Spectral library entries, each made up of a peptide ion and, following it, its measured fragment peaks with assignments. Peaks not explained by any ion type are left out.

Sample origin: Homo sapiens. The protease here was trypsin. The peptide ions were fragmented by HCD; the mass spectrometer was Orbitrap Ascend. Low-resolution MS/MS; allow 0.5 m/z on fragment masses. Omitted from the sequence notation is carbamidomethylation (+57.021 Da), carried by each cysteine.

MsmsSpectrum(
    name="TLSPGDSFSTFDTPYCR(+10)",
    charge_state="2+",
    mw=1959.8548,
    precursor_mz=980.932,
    peakList=[
    (706.35, 1.00, "y5"),
    (830.37, 0.72, "y14^2"),
    (1156.53, 0.64, "y9"),
    (605.34, 0.57, "y4"),
    (187.07, 0.49, "a2"),
    (821.37, 0.44, "y6"),
    (1390.66, 0.44, "y11"),
    (968.49, 0.38, "y7"),
    (1069.57, 0.30, "y8"),
    (438.22, 0.27, "b5-18"),
    (873.88, 0.23, "y15^2"),
    (1303.56, 0.20, "y10"),
    (971.87, 0.18, "precursor-18^2"),
    (456.14, 0.18, "b5")
]
)
Certainty: confident, 99%

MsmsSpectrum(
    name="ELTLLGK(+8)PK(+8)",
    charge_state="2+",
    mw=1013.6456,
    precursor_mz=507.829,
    peakList=[
    (558.41, 1.00, "y5"),
    (215.11, 0.85, "a2"),
    (772.62, 0.82, "y7"),
    (445.23, 0.72, "y4"),
    (252.12, 0.56, "y2"),
    (671.51, 0.51, "y6"),
    (498.78, 0.40, "precursor-18^2"),
    (137.09, 0.38, "y1-18"),
    (326.18, 0.33, "b3-18"),
    (243.13, 0.21, "b2"),
    (439.27, 0.18, "b4-18"),
    (234.15, 0.14, "y2-18"),
    (344.06, 0.14, "b3"),
    (225.06, 0.11, "b2-18"),
    (155.12, 0.10, "y1"),
    (552.40, 0.09, "b5-18"),
    (457.29, 0.07, "b4"),
    (388.28, 0.07, "y3"),
    (427.24, 0.07, "y4-18")
]
)
Certainty: confident, 99%

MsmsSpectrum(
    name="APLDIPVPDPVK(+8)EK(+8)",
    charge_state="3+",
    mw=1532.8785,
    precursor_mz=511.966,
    peakList=[
    (616.43, 1.00, "y5"),
    (828.50, 0.91, "y7"),
    (397.21, 0.46, "b4"),
    (414.65, 0.45, "y7^2"),
    (607.35, 0.26, "b6"),
    (169.10, 0.24, "b2"),
    (482.30, 0.22, "a5 or y13-18^3"),
    (625.79, 0.19, "b12^2"),
    (731.48, 0.19, "y6"),
    (420.19, 0.18, "y3"),
    (706.46, 0.18, "b7"),
    (141.14, 0.16, "a2"),
    (1024.57, 0.14, "y9")
]
)
Certainty: confident, 99%

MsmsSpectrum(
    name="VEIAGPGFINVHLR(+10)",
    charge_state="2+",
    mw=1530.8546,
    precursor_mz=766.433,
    peakList=[
    (1119.62, 1.00, "y10"),
    (1062.61, 0.88, "y9"),
    (229.06, 0.66, "b2"),
    (1190.68, 0.65, "y11"),
    (560.31, 0.47, "y10^2"),
    (342.15, 0.40, "b3"),
    (531.81, 0.37, "y9^2"),
    (648.41, 0.36, "y5"),
    (761.51, 0.34, "y6"),
    (185.11, 0.31, "y1"),
    (435.30, 0.25, "y3"),
    (757.42, 0.25, "precursor-18^2"),
    (965.61, 0.22, "y8"),
    (908.55, 0.20, "y7"),
    (1303.67, 0.18, "y12")
]
)
Certainty: confident, 99%